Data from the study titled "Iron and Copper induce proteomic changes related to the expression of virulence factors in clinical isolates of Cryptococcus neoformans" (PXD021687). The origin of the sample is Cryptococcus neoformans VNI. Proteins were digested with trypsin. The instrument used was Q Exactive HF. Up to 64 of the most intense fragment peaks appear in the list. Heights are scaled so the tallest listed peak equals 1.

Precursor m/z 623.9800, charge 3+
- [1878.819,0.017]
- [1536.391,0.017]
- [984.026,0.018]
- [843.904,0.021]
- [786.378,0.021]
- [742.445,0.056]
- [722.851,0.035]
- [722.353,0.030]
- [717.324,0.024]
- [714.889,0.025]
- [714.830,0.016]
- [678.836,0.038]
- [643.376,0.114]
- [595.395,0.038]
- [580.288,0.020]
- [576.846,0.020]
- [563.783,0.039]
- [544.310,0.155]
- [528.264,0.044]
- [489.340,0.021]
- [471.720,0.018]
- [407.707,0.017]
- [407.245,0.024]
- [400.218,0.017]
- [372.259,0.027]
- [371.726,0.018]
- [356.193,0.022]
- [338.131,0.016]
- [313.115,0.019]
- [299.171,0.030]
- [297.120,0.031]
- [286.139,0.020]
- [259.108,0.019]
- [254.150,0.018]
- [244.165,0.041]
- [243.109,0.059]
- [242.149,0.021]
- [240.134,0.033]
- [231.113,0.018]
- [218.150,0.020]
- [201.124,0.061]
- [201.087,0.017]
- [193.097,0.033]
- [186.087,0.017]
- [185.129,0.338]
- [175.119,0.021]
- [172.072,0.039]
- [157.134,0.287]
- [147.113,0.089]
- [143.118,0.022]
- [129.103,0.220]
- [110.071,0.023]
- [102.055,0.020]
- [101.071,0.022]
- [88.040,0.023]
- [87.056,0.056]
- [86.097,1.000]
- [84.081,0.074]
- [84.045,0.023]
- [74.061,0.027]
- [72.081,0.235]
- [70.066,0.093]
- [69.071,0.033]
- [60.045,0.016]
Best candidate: IANGASGSSGSTEFDLTKK, fairly high
Modified residues: none; Monoisotopic mass: 1868.9116 Da; Error: +3.5 ppm; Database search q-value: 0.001; Organism: Cryptococcus neoformans; Order not fixed by the main ion series: I1-A2, G7-D15, L16-K18
Fragment ions: Imm-S = 60.05, y1++ = 74.06, Imm-E-H2O = 84.05, Imm-K-NH3 = 84.08, Imm-L/I = 86.10, Imm-N = 87.06, Imm-D = 88.04, Imm-E = 102.06, y1-H2O = 129.10, y1 = 147.11, a2 = 157.13, int. NG = 172.07, b2 = 185.13, int. AN = 186.09, int. ANG = 243.11, b3 = 299.17, b4 = 356.19, y4 = 489.34, y13++ = 678.84, y14++ = 722.35, y14++ 13C = 722.85, y16++ = 786.38
Apparently also in the isolation window: KEMAEQPGALAVVGDKPK, charge 3, m/z 623.34; its peaks: y2 = 244.17, y3 = 372.26, y5 = 544.31, y6 = 643.38, b6 = 717.32, y7 = 742.45